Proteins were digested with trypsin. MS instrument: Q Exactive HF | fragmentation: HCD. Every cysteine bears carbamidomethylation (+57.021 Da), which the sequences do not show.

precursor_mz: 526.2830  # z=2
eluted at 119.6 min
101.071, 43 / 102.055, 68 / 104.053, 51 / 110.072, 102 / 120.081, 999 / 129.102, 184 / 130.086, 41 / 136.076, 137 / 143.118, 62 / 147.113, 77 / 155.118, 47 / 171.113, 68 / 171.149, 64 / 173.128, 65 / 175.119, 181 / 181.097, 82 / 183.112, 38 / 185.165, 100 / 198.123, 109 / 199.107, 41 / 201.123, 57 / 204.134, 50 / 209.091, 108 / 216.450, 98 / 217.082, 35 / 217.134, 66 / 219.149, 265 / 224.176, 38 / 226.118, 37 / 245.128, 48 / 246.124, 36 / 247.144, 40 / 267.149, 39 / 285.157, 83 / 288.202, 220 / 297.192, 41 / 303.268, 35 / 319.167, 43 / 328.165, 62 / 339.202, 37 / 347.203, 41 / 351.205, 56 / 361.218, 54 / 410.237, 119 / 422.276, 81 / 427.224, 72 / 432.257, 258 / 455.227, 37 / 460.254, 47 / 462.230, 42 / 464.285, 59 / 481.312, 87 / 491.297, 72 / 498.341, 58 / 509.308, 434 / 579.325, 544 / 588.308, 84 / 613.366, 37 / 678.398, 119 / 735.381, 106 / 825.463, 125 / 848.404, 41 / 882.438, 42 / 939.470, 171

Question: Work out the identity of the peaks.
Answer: 175.119 = y1 | 361.218 = y3 | 432.257 = y4 | 579.325 = y5 | 678.398 = y6 | 825.463 = y7 | 209.091 = b2-H2O | 455.227 = b4-H2O | 102.055 = a1 | 199.107 = a2 | 120.081 = immonium F

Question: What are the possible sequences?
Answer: EPFVFASVR [0.99]
Probably co-isolated: IGFFQGDIR/2 at m/z 526.78, with 171.113 = b2 | 288.202 = y2 | 460.254 = y4 | 588.308 = y5 | 735.381 = y6 | 939.470 = y8